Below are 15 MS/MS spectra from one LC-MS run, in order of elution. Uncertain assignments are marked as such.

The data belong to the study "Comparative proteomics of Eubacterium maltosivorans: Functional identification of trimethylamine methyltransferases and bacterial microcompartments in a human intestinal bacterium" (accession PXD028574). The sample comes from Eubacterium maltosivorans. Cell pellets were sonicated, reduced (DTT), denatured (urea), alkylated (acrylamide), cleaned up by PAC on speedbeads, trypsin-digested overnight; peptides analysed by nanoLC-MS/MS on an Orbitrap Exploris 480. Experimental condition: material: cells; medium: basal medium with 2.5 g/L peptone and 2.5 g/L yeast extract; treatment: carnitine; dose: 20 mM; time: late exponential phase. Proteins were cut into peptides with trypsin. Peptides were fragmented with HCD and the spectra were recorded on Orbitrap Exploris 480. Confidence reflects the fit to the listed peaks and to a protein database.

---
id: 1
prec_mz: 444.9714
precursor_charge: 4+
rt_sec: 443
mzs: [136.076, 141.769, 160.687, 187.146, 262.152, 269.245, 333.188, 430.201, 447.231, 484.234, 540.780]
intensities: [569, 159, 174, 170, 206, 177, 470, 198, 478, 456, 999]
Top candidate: LTEGRVHATDYSNASR
Confidence: fairly high, 90%
Explained intensity: 76%; Organism: Eubacterium maltosivorans
Annotated peaks: 540.780 b10^2+, 136.076 imm(Y), 447.231 y4, 333.188 y3, 262.152 y2, 430.201 y4-NH3, 187.146 a2

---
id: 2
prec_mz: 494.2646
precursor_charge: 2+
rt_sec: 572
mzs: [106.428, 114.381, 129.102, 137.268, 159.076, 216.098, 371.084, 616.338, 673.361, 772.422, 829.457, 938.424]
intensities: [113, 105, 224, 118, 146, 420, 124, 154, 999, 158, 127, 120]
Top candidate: TGGVGGEIAAR
Confidence: fairly high, 90%
Explained intensity: 71%; Organism: Eubacterium maltosivorans
Annotated peaks: 673.361 y7, 216.098 b3, 772.422 y8, 616.338 y6, 159.076 b2, 829.457 y9

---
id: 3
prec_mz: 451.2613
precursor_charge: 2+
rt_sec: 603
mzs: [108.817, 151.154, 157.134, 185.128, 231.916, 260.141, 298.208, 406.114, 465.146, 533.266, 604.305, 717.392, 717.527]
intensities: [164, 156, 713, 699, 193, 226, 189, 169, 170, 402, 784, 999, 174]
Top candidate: ALLATEQR
Confidence: fairly high, 90%
Explained intensity: 75%; Organism: Eubacterium maltosivorans
Annotated peaks: 717.392 y6, 604.305 y5, 157.134 a2, 185.128 b2, 533.266 y4, 298.208 b3

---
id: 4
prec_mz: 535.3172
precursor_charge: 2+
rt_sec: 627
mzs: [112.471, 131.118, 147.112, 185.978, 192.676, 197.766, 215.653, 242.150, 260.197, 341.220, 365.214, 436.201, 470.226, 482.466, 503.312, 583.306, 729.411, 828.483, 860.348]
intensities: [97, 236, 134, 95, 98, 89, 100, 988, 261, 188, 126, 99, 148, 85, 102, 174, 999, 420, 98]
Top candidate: LQVPEKDIK
Confidence: high, 99%
Explained intensity: 78%; Organism: Eubacterium maltosivorans
Annotated peaks: 729.411 y6, 242.150 b2, 828.483 y7, 260.197 y2, 341.220 b3, 583.306 internal PEKDI, 470.226 internal PEKD, 147.112 y1, 365.214 y6^2+, 503.312 y4

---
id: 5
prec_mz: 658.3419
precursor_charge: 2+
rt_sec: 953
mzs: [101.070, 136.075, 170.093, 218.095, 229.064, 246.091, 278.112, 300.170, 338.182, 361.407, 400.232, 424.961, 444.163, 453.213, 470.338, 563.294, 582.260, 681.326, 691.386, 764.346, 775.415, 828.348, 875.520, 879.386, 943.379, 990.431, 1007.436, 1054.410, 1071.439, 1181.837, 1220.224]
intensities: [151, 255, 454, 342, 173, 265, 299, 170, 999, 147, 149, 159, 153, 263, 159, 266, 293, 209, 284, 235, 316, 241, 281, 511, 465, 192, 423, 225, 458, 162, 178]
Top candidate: YNYAIKYPQR
Confidence: high, 99%
Explained intensity: 19%; Organism: Eubacterium maltosivorans
Annotated peaks: 278.112 b2, 691.386 y5, 875.520 y7, 563.294 y4, 136.075 imm(Y), 101.070 imm(Q), 400.232 y3

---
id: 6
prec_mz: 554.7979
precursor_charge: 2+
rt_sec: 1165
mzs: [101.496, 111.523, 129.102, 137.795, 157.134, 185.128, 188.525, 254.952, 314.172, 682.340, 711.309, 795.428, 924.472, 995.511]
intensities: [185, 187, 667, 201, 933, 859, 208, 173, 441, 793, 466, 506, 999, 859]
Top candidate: LAEIESTAFK
Confidence: fairly high, 90%
Explained intensity: 81%; Organism: Eubacterium maltosivorans
Annotated peaks: 924.472 y8, 157.134 a2, 995.511 y9, 185.128 b2, 682.340 y6, 129.102 y1-H2O, 795.428 y7, 314.172 b3

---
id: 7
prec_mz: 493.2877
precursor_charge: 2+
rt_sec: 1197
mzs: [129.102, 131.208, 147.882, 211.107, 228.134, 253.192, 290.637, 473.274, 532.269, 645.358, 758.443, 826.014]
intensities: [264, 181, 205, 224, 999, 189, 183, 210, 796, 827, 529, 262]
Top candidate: LNIIVEER
Confidence: fairly high, 90%
Explained intensity: 69%; Organism: Eubacterium maltosivorans
Annotated peaks: 228.134 b2, 645.358 y5, 532.269 y4, 758.443 y6, 211.107 b2-NH3

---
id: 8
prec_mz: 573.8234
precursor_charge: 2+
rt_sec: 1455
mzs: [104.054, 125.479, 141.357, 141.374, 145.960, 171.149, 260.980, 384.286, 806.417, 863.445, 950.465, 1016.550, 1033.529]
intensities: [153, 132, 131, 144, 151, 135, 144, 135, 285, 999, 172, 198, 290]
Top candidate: IGIGGGSICITR
Confidence: fairly high, 90%
Explained intensity: 51%; Organism: Eubacterium maltosivorans
Annotated peaks: 863.445 y9, 1033.529 y11, 806.417 y8

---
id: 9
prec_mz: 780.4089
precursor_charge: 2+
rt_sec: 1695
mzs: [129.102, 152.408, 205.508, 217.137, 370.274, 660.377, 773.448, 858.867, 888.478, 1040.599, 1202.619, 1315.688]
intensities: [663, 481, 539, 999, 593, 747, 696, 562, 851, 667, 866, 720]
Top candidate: MIIENADIIGVSER
Confidence: fairly high, 90%
Explained intensity: 58%; Organism: Eubacterium maltosivorans
Annotated peaks: 217.137 a2, 1202.619 y11, 888.478 y8, 660.377 y6, 1315.688 y12, 773.448 y7

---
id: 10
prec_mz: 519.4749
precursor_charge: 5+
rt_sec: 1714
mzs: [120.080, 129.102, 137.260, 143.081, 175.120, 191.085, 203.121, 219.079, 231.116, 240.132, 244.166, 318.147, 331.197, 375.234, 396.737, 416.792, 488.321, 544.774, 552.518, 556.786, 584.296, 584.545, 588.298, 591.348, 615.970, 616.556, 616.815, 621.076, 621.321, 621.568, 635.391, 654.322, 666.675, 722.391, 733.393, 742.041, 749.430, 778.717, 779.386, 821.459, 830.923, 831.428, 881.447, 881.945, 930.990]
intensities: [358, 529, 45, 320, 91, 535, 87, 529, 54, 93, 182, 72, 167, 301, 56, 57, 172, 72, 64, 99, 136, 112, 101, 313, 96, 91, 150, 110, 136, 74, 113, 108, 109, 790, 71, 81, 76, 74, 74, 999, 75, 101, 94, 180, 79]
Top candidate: IKEPQHVTMADRPGHFNFISLR
Confidence: fairly high, 90%
Explained intensity: 24%; Organism: Eubacterium maltosivorans
Annotated peaks: 120.080 imm(F), 375.234 y3, 881.945 y15^2+ isotope, 488.321 y4, 616.815 b11-H2O^2+, 635.391 y5, 666.675 y17^3+, 831.428 y14^2+ isotope, 881.447 y15^2+, 175.120 y1, 930.990 y16^2+, 749.430 y6, 830.923 y14^2+, 733.393 b6
Apparently also in the isolation window: SMVMFLSPK [z=2] - 219.079 b2, 244.166 y2, 318.147 b3, 331.197 y3, 591.348 y5, 722.391 y6, 821.459 y7

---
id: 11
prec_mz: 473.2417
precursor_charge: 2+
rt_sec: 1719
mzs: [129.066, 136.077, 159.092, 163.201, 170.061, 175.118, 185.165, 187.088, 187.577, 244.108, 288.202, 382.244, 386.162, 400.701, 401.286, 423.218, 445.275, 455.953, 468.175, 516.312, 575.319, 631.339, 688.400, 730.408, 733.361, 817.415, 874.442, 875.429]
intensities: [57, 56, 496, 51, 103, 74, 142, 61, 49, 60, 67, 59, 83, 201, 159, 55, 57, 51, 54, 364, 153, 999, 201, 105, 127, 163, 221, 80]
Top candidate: AGWDDILR
Confidence: high, 99%
Explained intensity: 66%; Organism: Eubacterium maltosivorans
Annotated peaks: 631.339 y5, 159.092 imm(W), 516.312 y4, 874.442 y7, 400.701 y6-NH3^2+, 817.415 y6, 401.286 y3, 175.118 y1, 288.202 y2, 244.108 internal GW, 129.066 b2
Apparently also in the isolation window: KAIDFLVDAAQVK [z=3] - 445.275 y4, 575.319 b5, 688.400 b6, 730.408 y7

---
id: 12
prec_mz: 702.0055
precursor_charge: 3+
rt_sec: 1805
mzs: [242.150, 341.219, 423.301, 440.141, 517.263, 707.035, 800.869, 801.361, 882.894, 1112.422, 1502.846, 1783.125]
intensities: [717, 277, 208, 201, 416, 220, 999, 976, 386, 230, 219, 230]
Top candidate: LQVYPEYWEEHLPEGSK
Confidence: fairly high, 90%
Explained intensity: 47%; Organism: Eubacterium maltosivorans
Annotated peaks: 800.869 y13^2+, 242.150 b2, 517.263 y5, 341.219 b3

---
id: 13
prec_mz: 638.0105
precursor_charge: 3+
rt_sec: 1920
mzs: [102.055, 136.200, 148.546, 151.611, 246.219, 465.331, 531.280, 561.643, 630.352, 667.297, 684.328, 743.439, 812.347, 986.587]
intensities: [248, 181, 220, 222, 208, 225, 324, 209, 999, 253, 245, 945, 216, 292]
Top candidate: QIAENAGLEGSVIVNELR
Confidence: low, 60%
Annotated peaks: 630.352 y5, 743.439 y6, 531.280 y4, 667.297 b7-NH3, 102.055 imm(E), 684.328 b7

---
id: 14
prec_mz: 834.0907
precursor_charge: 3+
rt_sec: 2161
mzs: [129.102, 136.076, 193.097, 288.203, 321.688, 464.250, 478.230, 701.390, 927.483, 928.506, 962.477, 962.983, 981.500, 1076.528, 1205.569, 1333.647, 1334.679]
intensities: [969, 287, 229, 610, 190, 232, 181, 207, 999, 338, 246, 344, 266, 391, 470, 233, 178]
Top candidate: GYKEVYQLWKDYPELNADLR
Confidence: fairly high, 90%
Explained intensity: 74%; Organism: Eubacterium maltosivorans
Annotated peaks: 927.483 y8, 288.203 y2, 1205.569 y10, 1076.528 y17^2+, 962.983 y15^2+ isotope, 136.076 imm(Y), 981.500 b8, 962.477 y15^2+, 1333.647 y11, 464.250 y8^2+, 193.097 a2, 701.390 y6, 478.230 b4

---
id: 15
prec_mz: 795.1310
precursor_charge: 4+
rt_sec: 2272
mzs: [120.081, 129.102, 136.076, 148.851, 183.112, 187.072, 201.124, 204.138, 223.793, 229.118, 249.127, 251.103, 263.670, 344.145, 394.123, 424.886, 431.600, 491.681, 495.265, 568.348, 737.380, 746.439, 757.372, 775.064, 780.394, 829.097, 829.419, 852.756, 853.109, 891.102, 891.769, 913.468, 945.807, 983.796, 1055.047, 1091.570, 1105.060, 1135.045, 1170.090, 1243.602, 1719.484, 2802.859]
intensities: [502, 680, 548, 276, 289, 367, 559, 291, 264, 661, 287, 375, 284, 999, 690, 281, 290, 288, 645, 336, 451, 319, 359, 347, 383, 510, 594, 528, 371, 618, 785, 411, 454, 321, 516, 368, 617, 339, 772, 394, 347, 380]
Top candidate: LDDYDAFETGQVIKADMFEAGDKVDISGK
Confidence: fairly high, 90%
Explained intensity: 42%; Organism: Eubacterium maltosivorans
Annotated peaks: 344.145 b3, 394.123 internal DDY, 129.102 y1-H2O, 229.118 b2, 495.265 y10^2+, 891.102 y25^3+, 1105.060 y21^2+, 201.124 a2, 136.076 imm(Y), 852.756 y24^3+, 120.081 imm(F), 983.796 y27^3+, 746.439 y7, 204.138 y2